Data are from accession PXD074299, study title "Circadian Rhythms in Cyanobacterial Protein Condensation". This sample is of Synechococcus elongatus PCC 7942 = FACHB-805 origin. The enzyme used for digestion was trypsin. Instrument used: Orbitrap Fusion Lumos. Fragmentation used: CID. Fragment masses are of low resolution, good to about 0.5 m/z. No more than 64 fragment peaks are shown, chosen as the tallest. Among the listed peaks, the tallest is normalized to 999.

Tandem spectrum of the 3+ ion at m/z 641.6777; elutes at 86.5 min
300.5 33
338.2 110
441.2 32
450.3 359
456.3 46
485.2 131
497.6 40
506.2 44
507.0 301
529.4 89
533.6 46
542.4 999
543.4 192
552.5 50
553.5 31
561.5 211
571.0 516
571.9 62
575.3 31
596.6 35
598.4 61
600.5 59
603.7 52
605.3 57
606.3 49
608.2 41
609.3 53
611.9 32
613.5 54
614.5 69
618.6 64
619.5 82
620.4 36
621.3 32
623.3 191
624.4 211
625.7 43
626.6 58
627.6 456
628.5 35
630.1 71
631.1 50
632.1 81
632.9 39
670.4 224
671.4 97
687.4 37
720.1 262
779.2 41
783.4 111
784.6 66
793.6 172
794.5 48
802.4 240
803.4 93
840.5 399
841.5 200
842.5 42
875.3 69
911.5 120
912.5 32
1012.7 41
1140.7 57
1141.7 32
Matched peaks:
m/z 338.2: y2
m/z 485.2: y3
m/z 670.4: y5
m/z 783.4: y6
m/z 840.5: y7
m/z 911.5: y8
m/z 456.3: y8 2+
m/z 561.5: y10 2+
m/z 529.4: b3
m/z 687.4: b5
m/z 802.4: b6
m/z 450.3: b7 2+
m/z 1012.7: b8
m/z 507.0: b8 2+
m/z 1140.7: b10
m/z 571.0: b10 2+
m/z 627.6: b11 2+
m/z 720.1: b13 2+
m/z 793.6: b14 2+
m/z 542.4: y4 or b9 2+
m/z 671.4: y5 isotope
m/z 784.6: y6 isotope
m/z 803.4: b6 isotope
m/z 841.5: y7 isotope
m/z 912.5: y8 isotope
m/z 1141.7: b10 isotope
Suggested sequence: [+229.1629]-DAIASDPLAGLQGFYR
Confidence: high
Modified residues: a TMT 6/10/11-plex tag on the N-terminus
Monoisotopic mass: 1922.0101 Da
Precursor error: +0.6 ppm
Share of listed intensity explained: 70%
Bonds covered: 10 of 15
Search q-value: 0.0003
Order not fixed by the main ion series: D1-I3, A4-S5, Q12-G13, Y15-R16